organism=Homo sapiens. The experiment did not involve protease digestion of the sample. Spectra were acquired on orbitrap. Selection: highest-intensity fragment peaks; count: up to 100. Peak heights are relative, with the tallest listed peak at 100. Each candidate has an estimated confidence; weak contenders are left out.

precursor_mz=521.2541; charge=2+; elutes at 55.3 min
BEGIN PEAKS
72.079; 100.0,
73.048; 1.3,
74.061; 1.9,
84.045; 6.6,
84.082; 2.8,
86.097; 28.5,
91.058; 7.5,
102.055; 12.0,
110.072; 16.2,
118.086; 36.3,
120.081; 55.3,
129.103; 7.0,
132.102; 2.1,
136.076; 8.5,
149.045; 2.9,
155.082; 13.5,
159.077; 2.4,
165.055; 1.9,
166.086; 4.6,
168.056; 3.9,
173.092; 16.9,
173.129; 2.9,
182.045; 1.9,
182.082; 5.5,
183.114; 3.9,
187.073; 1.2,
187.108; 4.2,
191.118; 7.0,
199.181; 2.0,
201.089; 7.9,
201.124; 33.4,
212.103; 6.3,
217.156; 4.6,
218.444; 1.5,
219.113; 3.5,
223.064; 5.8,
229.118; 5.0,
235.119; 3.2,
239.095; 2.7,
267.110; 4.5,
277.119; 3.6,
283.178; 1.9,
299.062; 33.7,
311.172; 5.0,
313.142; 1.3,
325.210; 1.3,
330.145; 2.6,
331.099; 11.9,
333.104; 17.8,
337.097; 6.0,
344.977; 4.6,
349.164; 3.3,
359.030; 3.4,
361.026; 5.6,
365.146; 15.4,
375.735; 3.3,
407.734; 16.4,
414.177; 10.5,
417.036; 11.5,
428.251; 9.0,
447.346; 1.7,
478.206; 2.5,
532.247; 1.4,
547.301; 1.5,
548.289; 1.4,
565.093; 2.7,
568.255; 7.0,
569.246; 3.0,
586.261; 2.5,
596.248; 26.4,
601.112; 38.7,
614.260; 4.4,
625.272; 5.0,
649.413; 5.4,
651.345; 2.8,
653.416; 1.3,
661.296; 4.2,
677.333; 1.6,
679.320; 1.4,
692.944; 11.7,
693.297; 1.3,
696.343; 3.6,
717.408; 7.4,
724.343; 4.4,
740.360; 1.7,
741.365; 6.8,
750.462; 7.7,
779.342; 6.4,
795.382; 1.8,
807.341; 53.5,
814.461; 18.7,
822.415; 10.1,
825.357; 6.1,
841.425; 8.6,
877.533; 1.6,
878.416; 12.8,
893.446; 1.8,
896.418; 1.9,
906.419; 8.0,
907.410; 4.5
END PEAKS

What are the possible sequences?
EAFEHPNVV
Match confidence: 98%
Other possibilities: none

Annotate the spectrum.
118.086 -> y1 | 217.156 -> y2 | 428.251 -> y4 | 841.425 -> y7 | 201.089 -> b2 | 614.260 -> b5 | 825.357 -> b7 | 548.289 -> y5-NH3 | 677.333 -> y6-NH3 | 330.145 -> b3-H2O | 596.248 -> b5-H2O | 693.297 -> b6-H2O | 807.341 -> b7-H2O | 906.419 -> b8-H2O | 102.055 -> a1 | 173.092 -> a2 | 586.261 -> a5 | 191.118 -> int(AF-CO) | 212.103 -> int(PN) | 219.113 -> int(AF) | 235.119 -> int(HP) | 267.110 -> int(EH) | 277.119 -> int(FE) | 311.172 -> int(PNV) | 349.164 -> int(HPN) | 414.177 -> int(FEH) | 478.206 -> int(EHPN) | 72.079 -> immonium V | 84.045 -> immonium E-H2O | 110.072 -> immonium H | 120.081 -> immonium F

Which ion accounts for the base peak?
Ion immonium V is the peak at m/z 72.079: the immonium ion of valine.